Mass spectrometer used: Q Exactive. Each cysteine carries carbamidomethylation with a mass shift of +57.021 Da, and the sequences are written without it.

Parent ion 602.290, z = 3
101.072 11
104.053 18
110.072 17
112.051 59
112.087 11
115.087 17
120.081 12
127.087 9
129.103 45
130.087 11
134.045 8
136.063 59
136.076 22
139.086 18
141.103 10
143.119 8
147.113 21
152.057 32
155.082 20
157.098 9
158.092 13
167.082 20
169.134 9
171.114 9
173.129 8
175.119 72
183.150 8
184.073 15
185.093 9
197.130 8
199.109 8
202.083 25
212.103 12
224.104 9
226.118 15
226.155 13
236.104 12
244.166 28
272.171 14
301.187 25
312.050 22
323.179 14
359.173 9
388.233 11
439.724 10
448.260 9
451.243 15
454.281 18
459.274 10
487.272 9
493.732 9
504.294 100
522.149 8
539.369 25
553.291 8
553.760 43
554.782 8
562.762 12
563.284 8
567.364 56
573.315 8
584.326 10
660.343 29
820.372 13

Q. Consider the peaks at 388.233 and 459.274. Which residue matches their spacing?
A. Between the peaks lies a gap of 71.041, matching alanine (A), for which the residue mass is 71.037.

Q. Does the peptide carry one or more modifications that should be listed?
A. Yes. The peptide carries the following: phosphorylation on S8.

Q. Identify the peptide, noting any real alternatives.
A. RTPVLPGS(+79.97)PCSNAAAAR, 99%

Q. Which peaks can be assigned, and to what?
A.
* 112.087 = imm. R-17
* 158.092 = y1-17
* 175.119 = y1
* 388.233 = y4
* 454.281 = b4
* 459.274 = y5
* 493.732 = y10-98^2
* 539.369 = a5
* 567.364 = b5
* 573.315 = y6
* 660.343 = y7
* 820.372 = y8

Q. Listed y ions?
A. y1, y4, y5, y6, y7 and y8.

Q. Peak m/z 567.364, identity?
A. The ion observed at m/z 567.364 is b5. It represents the first 5 residues (RTPVL), charge 1+.

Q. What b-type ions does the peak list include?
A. b4 and b5.